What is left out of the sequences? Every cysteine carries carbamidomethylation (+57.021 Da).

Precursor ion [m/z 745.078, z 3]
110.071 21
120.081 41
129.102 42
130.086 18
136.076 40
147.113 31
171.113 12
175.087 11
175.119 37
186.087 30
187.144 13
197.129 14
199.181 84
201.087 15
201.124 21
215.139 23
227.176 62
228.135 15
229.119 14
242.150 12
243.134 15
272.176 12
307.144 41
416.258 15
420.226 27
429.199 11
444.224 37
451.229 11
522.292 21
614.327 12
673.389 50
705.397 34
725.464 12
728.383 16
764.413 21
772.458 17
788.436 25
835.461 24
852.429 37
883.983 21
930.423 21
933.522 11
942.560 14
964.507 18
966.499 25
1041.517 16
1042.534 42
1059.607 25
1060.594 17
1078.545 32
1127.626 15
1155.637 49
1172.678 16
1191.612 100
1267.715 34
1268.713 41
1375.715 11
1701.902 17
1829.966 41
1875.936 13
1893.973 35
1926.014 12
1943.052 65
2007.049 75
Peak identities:
y1: 147.113
y2: 307.144
y3: 420.226
y6: 705.397
y7: 852.429
y17: 1893.973
y18: 2007.049
b2: 227.176
b6: 725.464
b12: 1268.713
y1-H2O: 129.102
y1-NH3: 130.086
y7-CH4SO: 788.436
y16-CH4SO: 1701.902
y17-CH4SO: 1829.966
y18-CH4SO: 1943.052
a2: 199.181
immonium F: 120.081
Call: LLLQTRPAFGGNIM[+15.9949]ATILCK
Certainty: strong
Next best: none
Mods: oxidation on M14; Calculated monoisotopic mass: 2232.2123 Da; Explained intensity: 41%; Bond coverage: 9 of 19

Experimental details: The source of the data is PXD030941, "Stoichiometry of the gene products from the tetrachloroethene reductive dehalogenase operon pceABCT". Protease: trypsin. Instrument of acquisition: Orbitrap Exploris 480.